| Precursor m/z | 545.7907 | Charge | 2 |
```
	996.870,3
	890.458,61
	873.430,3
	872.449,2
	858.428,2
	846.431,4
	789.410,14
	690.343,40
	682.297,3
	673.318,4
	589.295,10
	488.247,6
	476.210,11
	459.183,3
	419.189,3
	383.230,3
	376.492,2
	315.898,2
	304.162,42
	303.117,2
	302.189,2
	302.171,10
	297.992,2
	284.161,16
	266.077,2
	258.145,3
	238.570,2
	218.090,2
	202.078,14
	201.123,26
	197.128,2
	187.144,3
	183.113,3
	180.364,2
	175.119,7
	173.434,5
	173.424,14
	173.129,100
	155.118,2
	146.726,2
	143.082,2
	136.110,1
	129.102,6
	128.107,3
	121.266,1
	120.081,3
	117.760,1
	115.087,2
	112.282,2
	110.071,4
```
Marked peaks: 175.119 [y1] | 304.162 [y2] | 419.189 [y3] | 476.210 [y4] | 589.295 [y5] | 690.343 [y6] | 789.410 [y7] | 890.458 [y8] | 201.123 [b2] | 302.171 [b3] | 459.183 [y4-NH3] | 673.318 [y6-NH3] | 872.449 [y8-H2O] | 873.430 [y8-NH3] | 183.113 [b2-H2O] | 284.161 [b3-H2O] | 383.230 [b4-H2O] | 173.129 [a2]
Best match: TVTVTLGDER, high
Elemental formula: C45H79N13O18
Error: +0.2 ppm
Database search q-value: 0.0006
Neutral mass: 1089.567 Da
Order not shown by the fragments: T1-V2

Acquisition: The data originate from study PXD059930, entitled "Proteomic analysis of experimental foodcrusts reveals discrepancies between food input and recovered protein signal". Proteolytic enzyme: trypsin. Fragmentation was carried out by HCD, with Orbitrap Fusion as the instrument.